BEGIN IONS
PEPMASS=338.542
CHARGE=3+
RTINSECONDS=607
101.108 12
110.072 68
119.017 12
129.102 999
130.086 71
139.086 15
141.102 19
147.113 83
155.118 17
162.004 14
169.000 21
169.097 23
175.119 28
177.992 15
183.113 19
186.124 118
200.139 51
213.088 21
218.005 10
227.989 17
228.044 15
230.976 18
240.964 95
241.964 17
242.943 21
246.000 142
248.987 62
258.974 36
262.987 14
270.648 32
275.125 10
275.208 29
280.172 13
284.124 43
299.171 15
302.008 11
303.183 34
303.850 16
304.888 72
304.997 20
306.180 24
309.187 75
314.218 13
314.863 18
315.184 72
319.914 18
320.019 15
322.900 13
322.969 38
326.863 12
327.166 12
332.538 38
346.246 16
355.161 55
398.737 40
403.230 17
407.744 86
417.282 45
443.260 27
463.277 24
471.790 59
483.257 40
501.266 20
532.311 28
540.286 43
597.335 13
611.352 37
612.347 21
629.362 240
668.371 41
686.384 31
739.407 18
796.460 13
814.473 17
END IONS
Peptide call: AKGKPDAAKK
Reliability: almost certain
Next best: n/a
Modified residues: none | Molecular formula: C44H80N14O13 | Share of listed intensity explained: 62% | Protein match: High mobility group protein B1 (HMGB1, P09429) | Position in protein: 164-173 | Taxon: Homo sapiens | Order not fixed by the main ion series: G3-K4
Annotated peaks: K immonium (101.108); y1-H2O (129.102); y1-NH3 (130.086); y1 (147.113); b2-NH3 (183.113); b2 (200.139); y2 (275.208); internal PDA (284.124); b6++ (299.171); y6-H2O++ (306.180); internal KGK (314.218); y9+++ (314.863); y6++ (315.184); prec-H2O+++ (332.538); y3 (346.246); internal PDAA (355.161); y8-H2O++ (398.737); y8++ (407.744); y4 (417.282); y9-NH3++ (463.277); y9++ (471.790); internal PDAAK (483.257); y5 (532.311); b6 (597.335); y6-H2O (611.352); y6 (629.362); b7 (668.371); b8 (739.407); y8-H2O (796.460); y8 (814.473)

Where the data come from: Source organism: Homo sapiens. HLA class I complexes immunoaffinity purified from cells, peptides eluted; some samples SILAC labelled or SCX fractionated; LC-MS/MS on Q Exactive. Conditions of this sample: strain: HCC1937; material: cells; extract: HLA class I bound peptides (immunoprecipitation); method: Q Exactive. The peptide ions were fragmented by HCD.